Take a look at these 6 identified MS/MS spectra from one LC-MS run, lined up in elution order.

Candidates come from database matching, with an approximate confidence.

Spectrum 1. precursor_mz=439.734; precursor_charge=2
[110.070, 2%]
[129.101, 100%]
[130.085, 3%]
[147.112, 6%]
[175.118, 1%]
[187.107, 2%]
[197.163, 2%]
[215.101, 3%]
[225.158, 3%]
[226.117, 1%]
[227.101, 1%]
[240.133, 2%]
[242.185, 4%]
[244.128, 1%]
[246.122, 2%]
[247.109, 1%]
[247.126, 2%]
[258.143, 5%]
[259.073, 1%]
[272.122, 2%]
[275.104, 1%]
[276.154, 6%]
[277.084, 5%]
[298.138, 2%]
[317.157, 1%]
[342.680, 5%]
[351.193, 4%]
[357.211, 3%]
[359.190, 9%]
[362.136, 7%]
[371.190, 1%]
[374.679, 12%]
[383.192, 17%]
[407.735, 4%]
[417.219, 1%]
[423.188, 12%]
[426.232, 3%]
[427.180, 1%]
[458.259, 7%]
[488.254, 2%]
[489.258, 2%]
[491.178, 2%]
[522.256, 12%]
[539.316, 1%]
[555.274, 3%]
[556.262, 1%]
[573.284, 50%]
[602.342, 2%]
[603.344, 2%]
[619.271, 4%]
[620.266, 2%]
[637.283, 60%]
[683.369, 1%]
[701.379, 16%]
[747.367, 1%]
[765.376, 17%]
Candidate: LKDVM(+15.99)EK
Confidence: 0.99
Chemical formula: C37H67N9O13S
Neutral mass: 877.453 Da
Peak identities:
129.101	y1-H2O
130.085	y1-NH3
147.112	y1
225.158	b2-NH3
242.185	b2
258.143	y2-H2O
276.154	y2
351.193	y6-CH4SO 2+
357.211	b3
359.190	y3-CH4SO
362.136	int DVM(+15.99)
374.679	y6-NH3 2+
383.192	y6 2+
407.735	p-CH4SO 2+
423.188	y3
458.259	y4-CH4SO
491.178	int DVM(+15.99)E
522.256	y4
539.316	b5-CH4SO
573.284	y5-CH4SO
619.271	y5-H2O
637.283	y5
701.379	y6-CH4SO
747.367	y6-H2O
765.376	y6

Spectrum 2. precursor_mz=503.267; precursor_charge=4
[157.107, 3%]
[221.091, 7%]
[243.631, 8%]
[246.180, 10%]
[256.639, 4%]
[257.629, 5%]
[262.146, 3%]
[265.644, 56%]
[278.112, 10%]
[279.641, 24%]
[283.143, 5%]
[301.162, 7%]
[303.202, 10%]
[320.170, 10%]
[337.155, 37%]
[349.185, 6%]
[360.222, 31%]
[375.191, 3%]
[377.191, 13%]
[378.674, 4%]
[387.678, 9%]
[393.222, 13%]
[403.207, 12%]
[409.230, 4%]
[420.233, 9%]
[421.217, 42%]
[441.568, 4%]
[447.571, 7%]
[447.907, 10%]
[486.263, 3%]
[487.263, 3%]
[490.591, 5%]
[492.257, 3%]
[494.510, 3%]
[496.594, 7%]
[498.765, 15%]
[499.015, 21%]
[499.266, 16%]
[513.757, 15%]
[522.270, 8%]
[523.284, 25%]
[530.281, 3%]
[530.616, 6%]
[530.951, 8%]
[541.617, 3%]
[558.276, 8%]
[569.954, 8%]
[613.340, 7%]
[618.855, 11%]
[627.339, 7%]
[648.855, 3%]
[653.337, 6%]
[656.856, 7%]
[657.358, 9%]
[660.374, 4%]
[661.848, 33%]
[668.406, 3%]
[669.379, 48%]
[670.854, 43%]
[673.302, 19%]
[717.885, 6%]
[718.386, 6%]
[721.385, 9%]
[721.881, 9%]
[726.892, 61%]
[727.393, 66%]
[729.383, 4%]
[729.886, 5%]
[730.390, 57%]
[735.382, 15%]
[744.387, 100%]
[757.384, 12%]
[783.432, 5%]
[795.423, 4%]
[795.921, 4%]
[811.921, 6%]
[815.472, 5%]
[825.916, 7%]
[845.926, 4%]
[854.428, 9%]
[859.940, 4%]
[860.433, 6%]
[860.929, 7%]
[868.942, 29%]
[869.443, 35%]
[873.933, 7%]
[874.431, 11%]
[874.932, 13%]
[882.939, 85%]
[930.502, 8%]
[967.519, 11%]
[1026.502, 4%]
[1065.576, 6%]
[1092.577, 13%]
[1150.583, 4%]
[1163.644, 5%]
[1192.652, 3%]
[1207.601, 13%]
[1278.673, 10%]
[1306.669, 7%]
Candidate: RYTHDTIRPLSFYGGVK
Confidence: 0.99
Chemical formula: C92H140N26O25
Neutral mass: 2009.039 Da
Peak identities:
221.091	int YG
246.180	y2
262.146	y5 2+
278.112	int YGG
279.641	b4 2+
303.202	y3
320.170	b2
337.155	b5 2+
360.222	y4
378.674	b6-H2O 2+
387.678	b6 2+
393.222	a3
403.207	b3-H2O
421.217	b3
447.571	b11 3+
447.907	b11 3+ isotope
486.263	int DTIR
496.594	b12 3+
498.765	p-H2O 4+
499.015	p-NH3 4+
499.266	p-NH3 4+ isotope
513.757	b8-NH3 2+
522.270	b8 2+
523.284	y5
530.281	a4
530.616	y14 3+
530.951	y14 3+ isotope
558.276	b4
569.954	b14 3+
618.855	y11 2+
627.339	b10 2+
660.374	y12-H2O 2+
661.848	b11-H2O 2+
669.379	y12 2+
670.854	b11 2+
673.302	b5
717.885	y13-H2O 2+
718.386	y13-NH3 2+
726.892	y13 2+
727.393	y13 2+ isotope
735.382	b12-H2O 2+
744.387	b12 2+
757.384	y7
795.423	y14 2+
795.921	y14 2+ isotope
825.916	b13 2+
854.428	b14 2+
873.933	b15-H2O 2+
874.431	b15-NH3 2+
874.932	b15-NH3 2+ isotope
882.939	b15 2+
967.519	y9
1026.502	b8-NH3

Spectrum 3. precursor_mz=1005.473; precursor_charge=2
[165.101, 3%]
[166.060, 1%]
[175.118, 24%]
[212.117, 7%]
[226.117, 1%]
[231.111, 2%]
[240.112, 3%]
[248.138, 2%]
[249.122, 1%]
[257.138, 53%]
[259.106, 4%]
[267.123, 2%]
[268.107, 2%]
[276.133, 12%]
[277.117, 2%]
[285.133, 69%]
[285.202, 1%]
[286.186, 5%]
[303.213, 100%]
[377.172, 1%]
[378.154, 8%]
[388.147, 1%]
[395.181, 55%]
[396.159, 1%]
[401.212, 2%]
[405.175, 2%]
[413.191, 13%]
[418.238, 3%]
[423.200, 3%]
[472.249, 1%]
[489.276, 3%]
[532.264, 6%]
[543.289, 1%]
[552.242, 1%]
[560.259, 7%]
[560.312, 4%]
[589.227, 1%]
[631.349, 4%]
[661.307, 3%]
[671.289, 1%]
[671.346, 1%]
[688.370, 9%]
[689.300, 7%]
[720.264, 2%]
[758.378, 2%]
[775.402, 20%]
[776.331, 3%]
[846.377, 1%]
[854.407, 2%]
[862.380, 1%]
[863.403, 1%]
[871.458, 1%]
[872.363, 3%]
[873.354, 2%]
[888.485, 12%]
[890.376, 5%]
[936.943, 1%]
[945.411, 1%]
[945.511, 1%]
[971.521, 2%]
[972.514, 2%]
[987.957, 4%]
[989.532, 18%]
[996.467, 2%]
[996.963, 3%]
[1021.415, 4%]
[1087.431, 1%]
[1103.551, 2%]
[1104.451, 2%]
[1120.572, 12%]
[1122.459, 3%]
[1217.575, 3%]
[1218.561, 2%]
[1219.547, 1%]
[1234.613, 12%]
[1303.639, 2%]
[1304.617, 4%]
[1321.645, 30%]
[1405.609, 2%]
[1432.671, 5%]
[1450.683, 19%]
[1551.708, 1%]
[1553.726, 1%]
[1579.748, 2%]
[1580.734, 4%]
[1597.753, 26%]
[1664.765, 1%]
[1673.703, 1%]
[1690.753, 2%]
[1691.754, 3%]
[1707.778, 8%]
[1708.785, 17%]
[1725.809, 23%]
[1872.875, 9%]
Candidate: HFQFESNMTLSGAAADKR
Confidence: 0.99
Chemical formula: C86H132N26O28S
Neutral mass: 2008.931 Da
Peak identities:
175.118	y1
248.138	int FQ-CO
249.122	int FE-CO
257.138	a2
259.106	int FE-H2O
267.123	b2-H2O
276.133	int FQ
277.117	int FE
285.133	b2
285.202	y2-H2O
286.186	y2-NH3
303.213	y2
395.181	b3-H2O
401.212	y3-NH3
405.175	int QFE
413.191	b3
418.238	y3
423.200	int FQF
472.249	y4-NH3
489.276	y4
532.264	a4
543.289	y5-NH3
552.242	int FQFE
560.259	b4
560.312	y5
631.349	y6
661.307	a5
671.289	b5-H2O
671.346	y7-NH3
688.370	y7
689.300	b5
758.378	y8-NH3
775.402	y8
776.331	b6
854.407	y16-H2O 2+
862.380	a7
863.403	y16 2+
871.458	y9-NH3
872.363	b7-H2O
873.354	b7-NH3
888.485	y9
890.376	b7
936.943	y17 2+
971.521	y10-H2O
972.514	y10-NH3
989.532	y10
996.467	p-H2O 2+
996.963	p-NH3 2+
1021.415	b8
1103.551	y11-NH3
1104.451	b9-H2O
1120.572	y11
1122.459	b9
1234.613	y12
1303.639	y13-H2O
1304.617	y13-NH3
1321.645	y13
1432.671	y14-H2O
1450.683	y14
1579.748	y15-H2O
1580.734	y15-NH3
1597.753	y15
1708.785	y16-NH3
1725.809	y16
1872.875	y17

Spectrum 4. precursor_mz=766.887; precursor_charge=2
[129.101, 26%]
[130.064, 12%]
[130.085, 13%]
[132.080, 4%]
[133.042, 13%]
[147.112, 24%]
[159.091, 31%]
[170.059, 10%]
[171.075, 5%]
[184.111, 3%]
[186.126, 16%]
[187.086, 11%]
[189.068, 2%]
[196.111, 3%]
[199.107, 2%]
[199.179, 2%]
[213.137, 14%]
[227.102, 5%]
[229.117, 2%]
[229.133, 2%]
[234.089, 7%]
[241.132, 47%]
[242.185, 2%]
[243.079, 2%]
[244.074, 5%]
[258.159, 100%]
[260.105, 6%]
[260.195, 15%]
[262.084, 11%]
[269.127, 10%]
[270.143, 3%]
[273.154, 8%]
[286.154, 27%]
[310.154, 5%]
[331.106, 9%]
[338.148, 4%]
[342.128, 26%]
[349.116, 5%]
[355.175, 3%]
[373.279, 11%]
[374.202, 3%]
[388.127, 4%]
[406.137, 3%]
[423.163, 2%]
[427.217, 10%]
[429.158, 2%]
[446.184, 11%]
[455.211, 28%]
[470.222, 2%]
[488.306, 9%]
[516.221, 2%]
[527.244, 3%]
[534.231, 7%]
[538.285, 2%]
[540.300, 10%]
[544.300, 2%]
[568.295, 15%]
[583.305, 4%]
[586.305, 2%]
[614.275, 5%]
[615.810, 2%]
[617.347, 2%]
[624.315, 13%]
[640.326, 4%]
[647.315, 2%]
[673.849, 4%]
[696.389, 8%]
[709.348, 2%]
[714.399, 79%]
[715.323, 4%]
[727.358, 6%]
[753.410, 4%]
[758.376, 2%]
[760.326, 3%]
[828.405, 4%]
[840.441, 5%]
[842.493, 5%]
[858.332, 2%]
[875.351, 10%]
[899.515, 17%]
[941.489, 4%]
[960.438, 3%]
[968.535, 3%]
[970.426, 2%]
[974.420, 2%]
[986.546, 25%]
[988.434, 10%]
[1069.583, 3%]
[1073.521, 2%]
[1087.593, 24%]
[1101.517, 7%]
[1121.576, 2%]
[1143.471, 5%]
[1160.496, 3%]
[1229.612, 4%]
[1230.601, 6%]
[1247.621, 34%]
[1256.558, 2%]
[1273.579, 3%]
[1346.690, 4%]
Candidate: WVC(+57.02)TSGKPEDLLK
Confidence: 0.99
Chemical formula: C68H109N17O21S
Neutral mass: 1531.759 Da
Peak identities:
129.101	y1-H2O
130.085	y1-NH3
133.042	imm(C(cam))
147.112	y1
159.091	imm(W)
199.107	int PE-CO
227.102	int PE
229.117	int DL
234.089	int C(+57.02)T-CO
242.185	y2-H2O
244.074	int C(+57.02)T-H2O
258.159	a2
260.105	int VC(+57.02)
260.195	y2
262.084	int C(+57.02)T
273.154	int SGK
286.154	b2
331.106	int C(+57.02)TS-H2O
342.128	int PED
349.116	int C(+57.02)TS
373.279	y3
374.202	int TSGK
406.137	int C(+57.02)TSG
446.184	b3
455.211	int PEDL
470.222	int KPED
488.306	y4
544.300	y10 2+
568.295	int PEDLL
617.347	y5
624.315	y11 2+
673.849	y12 2+
696.389	y6-H2O
714.399	y6
758.376	p-NH3 2+
842.493	y7
899.515	y8
968.535	y9-H2O
986.546	y9
1069.583	y10-H2O
1087.593	y10
1143.471	b10-NH3
1160.496	b10
1229.612	y11-H2O
1230.601	y11-NH3
1247.621	y11
1256.558	b11-NH3
1273.579	b11
1346.690	y12

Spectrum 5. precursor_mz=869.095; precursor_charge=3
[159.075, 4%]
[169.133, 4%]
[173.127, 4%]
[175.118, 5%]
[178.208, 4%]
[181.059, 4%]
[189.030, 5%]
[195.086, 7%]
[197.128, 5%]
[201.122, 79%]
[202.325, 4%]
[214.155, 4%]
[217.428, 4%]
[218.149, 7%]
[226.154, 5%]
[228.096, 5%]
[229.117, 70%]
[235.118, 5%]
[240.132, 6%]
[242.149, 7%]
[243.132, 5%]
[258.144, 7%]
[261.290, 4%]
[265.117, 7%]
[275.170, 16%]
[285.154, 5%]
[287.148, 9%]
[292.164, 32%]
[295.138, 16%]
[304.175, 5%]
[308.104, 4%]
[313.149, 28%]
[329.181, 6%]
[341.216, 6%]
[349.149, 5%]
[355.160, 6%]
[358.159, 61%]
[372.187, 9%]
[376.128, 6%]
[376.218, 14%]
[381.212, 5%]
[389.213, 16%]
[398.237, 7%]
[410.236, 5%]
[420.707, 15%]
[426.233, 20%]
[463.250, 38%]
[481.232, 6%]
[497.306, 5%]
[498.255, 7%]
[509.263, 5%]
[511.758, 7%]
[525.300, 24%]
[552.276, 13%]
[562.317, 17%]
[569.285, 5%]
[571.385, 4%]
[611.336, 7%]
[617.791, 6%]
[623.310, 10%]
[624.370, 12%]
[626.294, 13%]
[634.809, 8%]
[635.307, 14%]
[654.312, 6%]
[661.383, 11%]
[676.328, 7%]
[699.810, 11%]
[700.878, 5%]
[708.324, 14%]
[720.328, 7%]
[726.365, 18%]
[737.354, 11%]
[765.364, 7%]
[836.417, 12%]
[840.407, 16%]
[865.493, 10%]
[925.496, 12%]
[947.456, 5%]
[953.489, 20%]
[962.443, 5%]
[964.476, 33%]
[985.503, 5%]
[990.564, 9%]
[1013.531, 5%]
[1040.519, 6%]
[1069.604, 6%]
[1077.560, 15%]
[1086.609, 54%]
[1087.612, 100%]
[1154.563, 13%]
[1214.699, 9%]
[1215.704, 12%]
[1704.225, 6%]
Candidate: FRGHLDNISNNM(+15.99)LIGAVNAYNQK
Confidence: 0.99
Chemical formula: C112H177N35O35S
Neutral mass: 2604.263 Da
Peak identities:
242.149	int IGA
258.144	y2-NH3
275.170	y2
285.154	int AVN
287.148	b2-NH3
304.175	b2
341.216	int IGAV
349.149	int NAY
372.187	y3-NH3
376.128	int NNM(+15.99)
389.213	y3
420.707	b7 2+
481.232	b4-NH3
498.255	b4
511.758	b9-H2O 2+
552.276	y4
611.336	b5
623.310	y5
626.294	b11-NH3 2+
634.809	b11 2+
699.810	b12-NH3 2+
708.324	b12 2+
720.328	y6-NH3
726.365	b6
737.354	y6
836.417	y7
840.407	b7
925.496	a8
947.456	y9-NH3
953.489	b8
964.476	y9
1040.519	b9
1077.560	y10
1154.563	b10

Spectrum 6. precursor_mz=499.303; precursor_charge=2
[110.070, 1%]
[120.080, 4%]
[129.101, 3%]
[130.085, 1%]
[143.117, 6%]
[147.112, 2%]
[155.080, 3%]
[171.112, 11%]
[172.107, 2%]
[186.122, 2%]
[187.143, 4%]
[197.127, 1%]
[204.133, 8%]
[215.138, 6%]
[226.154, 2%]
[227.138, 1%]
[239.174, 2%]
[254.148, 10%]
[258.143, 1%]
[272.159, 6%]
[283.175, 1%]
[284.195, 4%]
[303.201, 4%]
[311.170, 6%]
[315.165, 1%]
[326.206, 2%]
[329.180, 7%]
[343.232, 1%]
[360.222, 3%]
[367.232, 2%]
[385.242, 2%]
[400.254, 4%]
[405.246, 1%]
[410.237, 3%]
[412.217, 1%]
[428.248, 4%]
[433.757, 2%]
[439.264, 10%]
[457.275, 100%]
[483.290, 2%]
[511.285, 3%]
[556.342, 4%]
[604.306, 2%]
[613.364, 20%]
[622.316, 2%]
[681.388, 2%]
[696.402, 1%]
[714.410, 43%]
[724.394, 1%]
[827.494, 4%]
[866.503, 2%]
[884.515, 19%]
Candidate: IGITGVPGVGK
Confidence: 0.99
Chemical formula: C45H80N12O13
Neutral mass: 996.591 Da
Peak identities:
129.101	y1-H2O
130.085	y1-NH3
143.117	a2
147.112	y1
155.080	int PG
171.112	b2
186.122	y2-H2O
187.143	int IT-CO
197.127	int VP
204.133	y2
215.138	int IT
254.148	int GVP
258.143	int TGV
272.159	int GIT
284.195	b3
303.201	y3
311.170	int GVPG
329.180	int GITG
360.222	y4
367.232	b4-H2O
385.242	b4
405.246	y9-H2O 2+
433.757	y10-H2O 2+
457.275	y5
556.342	y6
613.364	y7
696.402	y8-H2O
714.410	y8
827.494	y9
866.503	y10-H2O
884.515	y10

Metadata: Species: Flavobacterium johnsoniae UW101. The sample: strain: UW101; material: soluble fraction; extract: SDS-PAGE gel bands, trypsin digest. Proteolysis: trypsin. The instrument was Orbitrap Fusion Lumos.